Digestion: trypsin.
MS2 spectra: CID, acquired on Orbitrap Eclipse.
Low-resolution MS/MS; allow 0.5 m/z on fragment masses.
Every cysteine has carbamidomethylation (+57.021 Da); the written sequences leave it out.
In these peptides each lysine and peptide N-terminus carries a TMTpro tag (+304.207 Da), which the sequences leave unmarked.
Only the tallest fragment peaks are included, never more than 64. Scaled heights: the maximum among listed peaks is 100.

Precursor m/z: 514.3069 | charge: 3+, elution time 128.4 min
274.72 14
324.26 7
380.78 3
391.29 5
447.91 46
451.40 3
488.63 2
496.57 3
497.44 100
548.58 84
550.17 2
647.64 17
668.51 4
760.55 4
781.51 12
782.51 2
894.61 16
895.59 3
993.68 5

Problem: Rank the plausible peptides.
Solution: FTDLLVPYLR - almost certain

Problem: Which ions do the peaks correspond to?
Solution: 497.44: b6²⁺, 548.58: y4, 447.91: b5²⁺, 647.64: y5, 894.61: b5, 274.72: y4²⁺, 781.51: b4, 324.26: y5²⁺, 391.29: b4²⁺, 993.68: b6, 668.51: b3, 760.55: y6, 895.59: b5 13C, 451.40: y3, 380.78: y6²⁺, 488.63: b6-H2O²⁺, 782.51: b4 13C

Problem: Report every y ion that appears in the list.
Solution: y3, y4, y5 and y6.